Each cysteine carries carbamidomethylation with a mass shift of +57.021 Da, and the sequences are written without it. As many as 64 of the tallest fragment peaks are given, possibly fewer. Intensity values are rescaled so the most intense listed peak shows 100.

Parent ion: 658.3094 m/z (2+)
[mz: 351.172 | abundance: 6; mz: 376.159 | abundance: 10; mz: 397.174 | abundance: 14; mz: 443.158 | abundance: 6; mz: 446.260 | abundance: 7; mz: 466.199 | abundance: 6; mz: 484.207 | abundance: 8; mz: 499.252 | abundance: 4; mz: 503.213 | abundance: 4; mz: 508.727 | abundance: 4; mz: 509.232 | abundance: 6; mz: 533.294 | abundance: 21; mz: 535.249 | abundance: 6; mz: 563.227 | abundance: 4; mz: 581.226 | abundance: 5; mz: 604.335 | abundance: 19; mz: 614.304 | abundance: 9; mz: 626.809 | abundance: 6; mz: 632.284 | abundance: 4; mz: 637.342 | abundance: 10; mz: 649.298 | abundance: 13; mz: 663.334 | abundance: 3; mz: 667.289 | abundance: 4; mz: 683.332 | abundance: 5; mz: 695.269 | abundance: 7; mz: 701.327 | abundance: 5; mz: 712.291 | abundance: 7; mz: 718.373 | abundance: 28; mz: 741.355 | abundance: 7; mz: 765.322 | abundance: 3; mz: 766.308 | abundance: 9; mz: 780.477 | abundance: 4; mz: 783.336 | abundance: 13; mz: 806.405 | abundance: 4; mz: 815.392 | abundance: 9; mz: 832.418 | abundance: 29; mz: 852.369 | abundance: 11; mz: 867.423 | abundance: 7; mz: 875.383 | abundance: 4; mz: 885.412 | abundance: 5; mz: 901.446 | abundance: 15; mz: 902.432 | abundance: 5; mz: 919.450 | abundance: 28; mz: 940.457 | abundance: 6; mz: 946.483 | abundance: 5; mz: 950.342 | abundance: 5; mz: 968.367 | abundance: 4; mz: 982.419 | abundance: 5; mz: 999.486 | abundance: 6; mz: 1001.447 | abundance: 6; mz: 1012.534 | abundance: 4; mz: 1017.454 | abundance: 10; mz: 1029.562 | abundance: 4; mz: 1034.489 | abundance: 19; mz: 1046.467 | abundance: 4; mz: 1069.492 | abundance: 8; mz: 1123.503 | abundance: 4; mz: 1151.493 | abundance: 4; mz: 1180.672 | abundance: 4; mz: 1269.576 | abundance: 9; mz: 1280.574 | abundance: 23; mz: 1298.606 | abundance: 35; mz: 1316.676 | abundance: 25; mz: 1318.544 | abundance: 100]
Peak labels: 446.260 = y4; 533.294 = y5 +S; 604.335 = y6 +A; 718.373 = y7 +N; 832.418 = y8 +N; 919.450 = y9 +S; 1034.489 = y10 +D; 397.174 = b4; 484.207 = b5 +S; 712.291 = b7 +NN; 783.336 = b8 +A; 351.172 = y7-NH3^2+; 815.392 = y8-NH3; 901.446 = y9-H2O; 902.432 = y9-NH3; 1017.454 = y10-NH3; 508.727 = y10-H2O^2+; 509.232 = y10-NH3^2+; 466.199 = b5-H2O; 581.226 = b6-NH3; 695.269 = b7-NH3; 765.322 = b8-H2O; 766.308 = b8-NH3; 968.367 = b10-NH3; 1151.493 = b12-H2O; 649.298 = p-H2O^2+
Rank 1: (pyro)-QGLDSNNASDLAK
How sure: 0.99
Mods: cyclisation to pyroglutamate on the N-terminus | Precursor error: -0.7 ppm | Share of listed intensity explained: 44% | Cleavages seen: 7 of 12 | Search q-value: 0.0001 | Measured neutral mass: 1314.604 Da | Order taken from the database: Q1-L3, D10-K13

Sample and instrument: The sample derives from Phytophthora nicotianae. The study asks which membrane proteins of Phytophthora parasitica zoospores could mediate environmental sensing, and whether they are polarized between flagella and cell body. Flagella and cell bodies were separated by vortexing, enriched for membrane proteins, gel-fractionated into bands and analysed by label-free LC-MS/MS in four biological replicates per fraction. Recorded for this sample: material: zoospore flagella membrane fraction; time: zoospore stage; medium: V8 liquid medium, then 2% water agar for 7 days, zoospores released in water; extract: membrane-enriched (Mem-PER), SDS-PAGE gel band in-gel tryptic digest. Digestion: trypsin. Spectra from timsTOF Pro.